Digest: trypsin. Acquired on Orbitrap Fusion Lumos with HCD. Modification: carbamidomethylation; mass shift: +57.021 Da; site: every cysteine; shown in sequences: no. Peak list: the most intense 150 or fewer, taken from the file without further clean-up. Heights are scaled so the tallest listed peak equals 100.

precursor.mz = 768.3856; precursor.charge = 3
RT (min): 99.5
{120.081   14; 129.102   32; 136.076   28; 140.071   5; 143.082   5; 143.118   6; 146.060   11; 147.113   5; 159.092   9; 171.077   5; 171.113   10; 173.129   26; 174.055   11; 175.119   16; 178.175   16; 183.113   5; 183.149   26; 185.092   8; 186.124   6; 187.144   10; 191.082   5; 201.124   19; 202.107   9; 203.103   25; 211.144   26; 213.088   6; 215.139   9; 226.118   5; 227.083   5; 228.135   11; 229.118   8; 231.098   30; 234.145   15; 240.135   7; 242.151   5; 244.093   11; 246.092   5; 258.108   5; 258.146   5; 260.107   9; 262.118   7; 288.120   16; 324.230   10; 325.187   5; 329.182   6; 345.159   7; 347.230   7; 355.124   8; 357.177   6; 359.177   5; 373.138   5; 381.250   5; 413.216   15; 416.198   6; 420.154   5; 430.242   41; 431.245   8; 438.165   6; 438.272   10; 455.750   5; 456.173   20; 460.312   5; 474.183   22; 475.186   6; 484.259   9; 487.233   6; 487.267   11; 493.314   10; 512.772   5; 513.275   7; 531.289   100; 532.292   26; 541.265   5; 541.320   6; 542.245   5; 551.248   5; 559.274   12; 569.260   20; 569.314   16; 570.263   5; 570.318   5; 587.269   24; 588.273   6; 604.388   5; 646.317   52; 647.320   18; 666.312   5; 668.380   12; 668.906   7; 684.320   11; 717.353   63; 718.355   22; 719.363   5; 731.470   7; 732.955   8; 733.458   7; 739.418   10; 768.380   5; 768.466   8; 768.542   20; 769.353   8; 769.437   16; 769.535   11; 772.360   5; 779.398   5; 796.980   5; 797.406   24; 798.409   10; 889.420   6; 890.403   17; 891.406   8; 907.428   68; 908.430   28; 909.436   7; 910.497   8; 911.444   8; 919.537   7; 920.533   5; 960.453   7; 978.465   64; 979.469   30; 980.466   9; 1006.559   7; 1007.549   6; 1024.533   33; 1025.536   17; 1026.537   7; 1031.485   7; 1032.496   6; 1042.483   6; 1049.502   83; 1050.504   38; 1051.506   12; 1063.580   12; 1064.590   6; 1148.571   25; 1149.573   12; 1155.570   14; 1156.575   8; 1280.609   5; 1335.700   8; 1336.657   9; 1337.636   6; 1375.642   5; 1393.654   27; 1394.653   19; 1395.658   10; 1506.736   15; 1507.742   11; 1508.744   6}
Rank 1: TEGADIPIIGGMVAAW[Trp->Kynurenin]ADTPSAR
Conf.: very likely, 90%
Modified residues: oxidation to kynurenine on W16; Cleavages seen: 17 of 22; Precursor neutral mass: 2302.135 Da
Labelled peaks:
AA internal	143.082
IG-CO internal	143.118
imm(W)	159.092
IG internal	171.113
y1	175.119
IP-CO internal	183.149
PS internal	185.092
DI-CO internal	201.124
a2	203.103
IP internal	211.144
b2-H2O	213.088
IGG internal	228.135
DI internal	229.118
b2	231.098
VAA internal	242.151
GAD internal	244.093
GGM internal	246.092
EGA internal	258.108
AW[Trp->Kynurenin] internal	262.118
b3	288.120
IPI internal	324.230
GGMV internal	345.159
GADI internal	357.177
y7(2+)	359.177
EGAD internal	373.138
PIIG internal	381.250
y4-NH3	413.216
y4	430.242
y4 isotope	431.245
PIIGG internal	438.272
b5-H2O	456.173
b5	474.183
b5 isotope	475.186
y5-H2O	513.275
y5	531.289
y5 isotope	532.292
a6	559.274
b6-H2O	569.260
PIIGGM internal	569.314
b6-H2O isotope	570.263
PIIGGM internal isotope	570.318
b6	587.269
b6 isotope	588.273
y6	646.317
y6 isotope	647.320
b7-H2O	666.312
b7	684.320
y7	717.353
y7 isotope	718.355
y7 2nd isotope	719.363
precursor(3+)	768.380
b8-H2O	779.398
b8	797.406
b8 isotope	798.409
y8-H2O	889.420
y8-NH3	890.403
y8-NH3 isotope	891.406
y8	907.428
y8 isotope	908.430
y8 2nd isotope	909.436
b9	910.497
y9-H2O	960.453
y9	978.465
y9 isotope	979.469
y9 2nd isotope	980.466
b11	1024.533
b11 isotope	1025.536
b11 2nd isotope	1026.537
y10-H2O	1031.485
y10-H2O isotope	1032.496
y10	1049.502
y10 isotope	1050.504
y10 2nd isotope	1051.506
y11	1148.571
y11 isotope	1149.573
b12	1155.570
b12 isotope	1156.575
y14-H2O	1375.642
y14	1393.654
y14 isotope	1394.653
y14 2nd isotope	1395.658
y15	1506.736
y15 isotope	1507.742
y15 2nd isotope	1508.744